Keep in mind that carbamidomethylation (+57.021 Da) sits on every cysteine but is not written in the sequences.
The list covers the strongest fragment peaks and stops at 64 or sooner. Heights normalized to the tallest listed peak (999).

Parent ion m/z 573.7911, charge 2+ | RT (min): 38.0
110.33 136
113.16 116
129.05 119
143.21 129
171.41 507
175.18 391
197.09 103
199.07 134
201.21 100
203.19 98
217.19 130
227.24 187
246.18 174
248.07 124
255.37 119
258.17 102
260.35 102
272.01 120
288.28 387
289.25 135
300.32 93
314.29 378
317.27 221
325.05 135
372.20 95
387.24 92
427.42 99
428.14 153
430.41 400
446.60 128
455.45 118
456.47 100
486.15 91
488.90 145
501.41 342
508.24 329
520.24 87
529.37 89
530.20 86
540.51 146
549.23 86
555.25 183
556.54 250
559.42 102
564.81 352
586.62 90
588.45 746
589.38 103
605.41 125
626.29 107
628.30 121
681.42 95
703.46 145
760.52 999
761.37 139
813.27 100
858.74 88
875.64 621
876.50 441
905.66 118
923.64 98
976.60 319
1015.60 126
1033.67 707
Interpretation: LGTDGDSALAAR, 0.99
Chemical formula: C46H79N15O19
Theoretical neutral mass: 1145.5677 Da
Precursor mass error: -0.0 ppm
Explained intensity: 57%
Bonds covered: 11 of 11
Source protein: Quinate 5-dehydrogenase (DR_1392, Q9RUJ4)
Position in protein: 11-22
Protein's organism: Deinococcus radiodurans
Observed mass: 1145.568 Da
What each peak is: 143.21: a2 | 171.41: b2 | 175.18: y1 | 246.18: y2 | 300.32: y3-NH3 | 317.27: y3 | 387.24: b4 | 430.41: y4 | 488.90: y10++ | 501.41: y5 | 559.42: b6 | 564.81: p-H2O++ | 588.45: y6 | 589.38: y6 isotope | 628.30: b7-H2O | 703.46: y7 | 760.52: y8 | 761.37: y8 isotope | 875.64: y9 | 876.50: y9 isotope | 976.60: y10 | 1015.60: y11-H2O | 1033.67: y11

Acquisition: The sample material stems from Deinococcus radiodurans R1 = ATCC 13939 = DSM 20539. Recorded for this sample: strain: R1 (ATCC 13939); material: whole-cell lysate; genotype: wild type; treatment: 8-oxoG-modified RNA bait; medium: TGY; time: harvested at OD600 0.8; extract: RNA affinity pull-down eluate. Digestion was done with trypsin. MS/MS fragmentation: HCD. Fragments were measured at unit resolution, so match them within 0.5 m/z.